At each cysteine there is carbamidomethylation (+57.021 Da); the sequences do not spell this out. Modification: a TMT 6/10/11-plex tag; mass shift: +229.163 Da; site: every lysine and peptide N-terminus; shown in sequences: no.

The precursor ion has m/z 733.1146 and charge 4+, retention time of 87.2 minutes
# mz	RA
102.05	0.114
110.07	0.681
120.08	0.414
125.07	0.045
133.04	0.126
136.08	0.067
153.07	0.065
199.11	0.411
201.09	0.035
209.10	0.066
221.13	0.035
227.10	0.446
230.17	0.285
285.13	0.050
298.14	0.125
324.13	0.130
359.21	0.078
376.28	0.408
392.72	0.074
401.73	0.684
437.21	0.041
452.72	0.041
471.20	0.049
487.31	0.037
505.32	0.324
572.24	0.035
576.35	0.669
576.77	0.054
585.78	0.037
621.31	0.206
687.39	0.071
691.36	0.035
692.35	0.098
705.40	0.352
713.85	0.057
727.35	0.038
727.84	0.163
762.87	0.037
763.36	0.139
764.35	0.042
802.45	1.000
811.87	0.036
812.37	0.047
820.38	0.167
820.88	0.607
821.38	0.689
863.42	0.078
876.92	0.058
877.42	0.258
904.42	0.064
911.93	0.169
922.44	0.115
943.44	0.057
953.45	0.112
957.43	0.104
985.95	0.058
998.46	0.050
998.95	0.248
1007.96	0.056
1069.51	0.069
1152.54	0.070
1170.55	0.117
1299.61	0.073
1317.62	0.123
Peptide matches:
1. EFN[+0.9840]AETFTFHADLCTLPEAEK	very strong, 98%
Mods: deamidation on N3; Calculated mass: 2928.4257 Da; Source protein: Albumin (ALB, P49822); Species: Canis lupus; Precursor neutral mass: 2928.429 Da; Order not fixed by the main ion series: F2-N3, E5-T6
Ions assigned: {"y1": 376.28, "y2": 505.32, "y3": 576.35, "y4": 705.40, "y5": 802.45, "y5^2": 401.73, "b1": 359.21, "b3": 621.31, "b4": 692.35, "b6": 922.44, "b7": 1069.51, "b8": 1170.55, "b9": 1317.62, "b10^2": 727.84, "b11^2": 763.36, "b12^2": 820.88, "b13^2": 877.42, "b14^2": 957.43, "b15^2": 1007.96, "y2-H2O": 487.31, "y4-H2O": 687.39, "y5-H2O^2": 392.72, "b6-H2O": 904.42, "b8-H2O": 1152.54, "b9-H2O": 1299.61, "b12-H2O^2": 811.87, "b12-NH3^2": 812.37, "b15-H2O^2": 998.95, "internal PE-CO": 199.11, "internal AE": 201.09, "internal HA": 209.10, "internal PE": 227.10, "internal FH": 285.13, "internal PEA": 298.14, "internal HAD": 324.13, "internal HADL": 437.21, "internal FHAD": 471.20, "imm. E": 102.05, "imm. H": 110.07, "imm. F": 120.08, "imm. C(cam)": 133.04, "cleaved tag": 230.17, "b12^2 13C": 821.38}

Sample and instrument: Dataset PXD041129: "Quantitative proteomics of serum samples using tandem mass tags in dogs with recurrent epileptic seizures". Origin (species): Canis lupus. The sample: material: serum. Proteins were subjected to digestion with trypsin. Instrument | Q Exactive.